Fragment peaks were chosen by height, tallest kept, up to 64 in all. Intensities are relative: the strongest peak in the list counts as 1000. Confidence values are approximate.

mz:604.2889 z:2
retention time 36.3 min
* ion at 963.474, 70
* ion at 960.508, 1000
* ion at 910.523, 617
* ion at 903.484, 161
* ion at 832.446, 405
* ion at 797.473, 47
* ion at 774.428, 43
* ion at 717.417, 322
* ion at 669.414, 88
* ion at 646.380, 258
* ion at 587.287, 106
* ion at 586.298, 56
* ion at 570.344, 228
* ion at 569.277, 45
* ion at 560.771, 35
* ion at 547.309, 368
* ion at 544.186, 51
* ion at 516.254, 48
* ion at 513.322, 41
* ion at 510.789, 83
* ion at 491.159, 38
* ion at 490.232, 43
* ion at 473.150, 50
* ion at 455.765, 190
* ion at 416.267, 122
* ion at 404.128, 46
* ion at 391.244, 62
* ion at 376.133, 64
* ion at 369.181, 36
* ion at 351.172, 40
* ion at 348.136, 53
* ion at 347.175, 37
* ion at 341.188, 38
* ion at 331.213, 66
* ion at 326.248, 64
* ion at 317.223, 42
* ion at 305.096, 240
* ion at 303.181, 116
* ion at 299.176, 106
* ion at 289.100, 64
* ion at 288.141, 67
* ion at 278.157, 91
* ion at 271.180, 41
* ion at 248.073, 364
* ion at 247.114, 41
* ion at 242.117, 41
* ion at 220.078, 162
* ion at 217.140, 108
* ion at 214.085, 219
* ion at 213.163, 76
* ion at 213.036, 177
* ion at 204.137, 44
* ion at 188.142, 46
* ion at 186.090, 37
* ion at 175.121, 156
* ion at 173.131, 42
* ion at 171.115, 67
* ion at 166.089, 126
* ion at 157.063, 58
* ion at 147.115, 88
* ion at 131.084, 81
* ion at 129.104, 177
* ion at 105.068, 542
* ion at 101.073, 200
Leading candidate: SC[Carbamidomethyl]GADAVMIQR
Reliability: 0.99
Chemical formula: C47H82N16O17S2
Error: +12.2 ppm
Matched intensity: 50%
Bond coverage: 10 of 10
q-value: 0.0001
Protein: Cyclic-di-AMP phosphodiesterase (RAK27_13895, A0AAW9K1N6)
Taxon: Carnobacterium maltaromaticum
Neutral mass: 1206.563 Da
Order taken from the database: none
Peak identities:
* ion at 963.474, 70 "none"
* ion at 960.508, 1000 "y_9"
* ion at 910.523, 617 "none"
* ion at 903.484, 161 "y_8"
* ion at 832.446, 405 "y_7"
* ion at 797.473, 47 "none"
* ion at 774.428, 43 "none"
* ion at 717.417, 322 "y_6"
* ion at 669.414, 88 "none"
* ion at 646.380, 258 "y_5"
* ion at 587.287, 106 "none"
* ion at 586.298, 56 "none"
* ion at 570.344, 228 "none"
* ion at 569.277, 45 "none"
* ion at 560.771, 35 "y_10^2"
* ion at 547.309, 368 "y_4"
* ion at 544.186, 51 "b_6-18"
* ion at 516.254, 48 "none"
* ion at 513.322, 41 "none"
* ion at 510.789, 83 "none"
* ion at 491.159, 38 "b_5"
* ion at 490.232, 43 "none"
* ion at 473.150, 50 "b_5-18"
* ion at 455.765, 190 "none"
* ion at 416.267, 122 "y_3"
* ion at 404.128, 46 "int(C[Carbamidomethyl]GAD)"
* ion at 391.244, 62 "none"
* ion at 376.133, 64 "b_4"
* ion at 369.181, 36 "none"
* ion at 351.172, 40 "none"
* ion at 348.136, 53 "a_4"
* ion at 347.175, 37 "none"
* ion at 341.188, 38 "none"
* ion at 331.213, 66 "none"
* ion at 326.248, 64 "none"
* ion at 317.223, 42 "none"
* ion at 305.096, 240 "b_3"
* ion at 303.181, 116 "y_2"
* ion at 299.176, 106 "none"
* ion at 289.100, 64 "int(C[Carbamidomethyl]GA)"
* ion at 288.141, 67 "none"
* ion at 278.157, 91 "none"
* ion at 271.180, 41 "none"
* ion at 248.073, 364 "b_2"
* ion at 247.114, 41 "none"
* ion at 242.117, 41 "none"
* ion at 220.078, 162 "a_2"
* ion at 217.140, 108 "none"
* ion at 214.085, 219 "none"
* ion at 213.163, 76 "none"
* ion at 213.036, 177 "none"
* ion at 204.137, 44 "none"
* ion at 188.142, 46 "none"
* ion at 186.090, 37 "none"
* ion at 175.121, 156 "y_1"
* ion at 173.131, 42 "none"
* ion at 171.115, 67 "int(AV)"
* ion at 166.089, 126 "none"
* ion at 157.063, 58 "none"
* ion at 147.115, 88 "none"
* ion at 131.084, 81 "none"
* ion at 129.104, 177 "none"
* ion at 105.068, 542 "none"
* ion at 101.073, 200 "immonium Q"

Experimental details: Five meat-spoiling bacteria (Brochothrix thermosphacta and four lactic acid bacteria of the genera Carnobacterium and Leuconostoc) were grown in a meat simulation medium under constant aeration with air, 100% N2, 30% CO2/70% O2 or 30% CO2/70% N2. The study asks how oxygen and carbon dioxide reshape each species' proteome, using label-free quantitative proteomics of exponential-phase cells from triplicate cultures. Recorded for this sample: material: bacterial cells; medium: meat simulation medium; time: exponential growth phase. The protease used was trypsin. For these measurements the instrument was Q Exactive HF-X and fragmentation was done by HCD.